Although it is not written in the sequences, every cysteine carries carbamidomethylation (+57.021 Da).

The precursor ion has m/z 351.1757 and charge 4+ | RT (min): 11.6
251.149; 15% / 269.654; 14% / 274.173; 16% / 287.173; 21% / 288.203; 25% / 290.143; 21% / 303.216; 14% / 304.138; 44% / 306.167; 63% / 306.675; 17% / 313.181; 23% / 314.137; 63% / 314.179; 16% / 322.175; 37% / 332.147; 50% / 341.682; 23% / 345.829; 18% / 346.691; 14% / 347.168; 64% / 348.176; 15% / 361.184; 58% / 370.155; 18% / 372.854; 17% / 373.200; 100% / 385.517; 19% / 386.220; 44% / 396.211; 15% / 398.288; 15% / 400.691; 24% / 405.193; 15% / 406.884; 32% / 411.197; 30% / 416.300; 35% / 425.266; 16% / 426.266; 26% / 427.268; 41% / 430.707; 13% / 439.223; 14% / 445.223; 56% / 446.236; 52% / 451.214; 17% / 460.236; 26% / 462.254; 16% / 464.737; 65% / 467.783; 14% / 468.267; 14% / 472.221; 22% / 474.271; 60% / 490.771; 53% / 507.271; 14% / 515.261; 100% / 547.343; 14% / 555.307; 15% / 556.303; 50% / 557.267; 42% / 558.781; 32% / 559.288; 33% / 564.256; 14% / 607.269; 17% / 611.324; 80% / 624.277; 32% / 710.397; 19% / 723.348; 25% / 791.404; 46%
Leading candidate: GIDSTHDEMLRK (99%)
Modified residues: none | Molecular formula: C57H96N18O21S | Mass error: +1.3 ppm | Cleavages seen: 8 of 11 | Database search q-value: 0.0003 | Specificity: one end was not made by the enzyme
Identified fragments:
* 515.26 = y8++
* 464.74 = y7++
* 791.40 = y6
* 416.30 = y3
* 559.29 = y9++ M+1
* 558.78 = y9++
* 411.20 = y10+++
* 372.85 = y9+++
* 274.17 = y4++
* 398.29 = y3-H2O
* 396.21 = y6++
* 547.34 = y4
* 303.22 = y2

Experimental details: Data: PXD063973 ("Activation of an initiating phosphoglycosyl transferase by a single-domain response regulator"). The sample under study is from Myxococcus xanthus DK 1622. Experimental condition: strain: DK1622 background; material: cells. Digestion was done with trypsin. These are HCD spectra acquired on Orbitrap Exploris 480.